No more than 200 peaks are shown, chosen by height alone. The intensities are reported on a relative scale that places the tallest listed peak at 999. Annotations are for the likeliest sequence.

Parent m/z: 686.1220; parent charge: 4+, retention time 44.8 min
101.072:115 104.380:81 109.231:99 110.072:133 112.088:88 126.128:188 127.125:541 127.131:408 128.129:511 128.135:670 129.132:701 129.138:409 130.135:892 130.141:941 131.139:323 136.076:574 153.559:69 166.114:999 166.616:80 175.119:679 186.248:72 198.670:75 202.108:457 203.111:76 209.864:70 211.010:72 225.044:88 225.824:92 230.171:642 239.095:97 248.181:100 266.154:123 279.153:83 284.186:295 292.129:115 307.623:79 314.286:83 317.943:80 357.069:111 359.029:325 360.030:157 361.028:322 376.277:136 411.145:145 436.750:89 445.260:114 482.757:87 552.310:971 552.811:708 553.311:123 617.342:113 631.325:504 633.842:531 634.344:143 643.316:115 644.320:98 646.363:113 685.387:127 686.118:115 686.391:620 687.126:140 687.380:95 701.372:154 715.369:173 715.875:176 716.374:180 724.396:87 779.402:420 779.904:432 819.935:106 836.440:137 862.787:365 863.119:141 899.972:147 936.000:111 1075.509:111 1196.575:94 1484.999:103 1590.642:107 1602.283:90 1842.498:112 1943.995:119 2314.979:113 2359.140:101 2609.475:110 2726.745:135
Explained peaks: y1 +R at 175.119; y2++ +R at 166.114; y4++ +AE at 266.154; y7++ +VLE at 436.750; y13++ at 819.935; b2 +[TMT6plex]-SQ at 445.260; b4 +AD at 631.325; b6++ +K[TMT6plex]D at 552.310; b7++ +Y at 633.842; b8++ +Y at 715.369; b9++ +Q at 779.402; b11++ +LQ at 899.972; y5-NH3 at 643.316; p++++ at 686.118; int YQ at 292.129; Q immonium at 101.072; R-NH3 immonium at 112.088; Y immonium at 136.076; tag ion at 230.171; reporter at 126.128; reporter at 127.125; reporter at 127.131; reporter at 128.129; reporter at 128.135; reporter at 129.132; reporter at 129.138; reporter at 130.135; reporter at 130.141; reporter at 131.139; y2++ iso1 at 166.616; b6++ iso1 at 552.811; b6++ iso2 at 553.311; b7++ iso1 at 634.344; y5-NH3 iso1 at 644.320; b8++ iso1 at 715.875; b8++ iso2 at 716.374; b9++ iso1 at 779.904
Rank 1: [TMT6plex]-SQADK[TMT6plex]DYYQLQAVLEAERR [0.99]
Formula: C114[13C]8H195N31[15N]2O38 | Monoisotopic mass: 2740.4550 Da | Intensity explained: 67% | Observed mass: 2740.459 Da

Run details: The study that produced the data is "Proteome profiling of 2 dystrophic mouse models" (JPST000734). The sample under study is from Mus musculus. Conditions of this sample: strain: C57BL/6 background; material: tibialis anterior muscle; health: mixed: healthy and Duchenne muscular dystrophy models; time: 80 weeks of age; multiplexed genotypes: wild type, mdx, mdx52 (3 mice each); fraction: IEF fraction 65. Enzymatic digestion was performed using trypsin. The peptide ions were fragmented by HCD; the mass spectrometer was Q Exactive.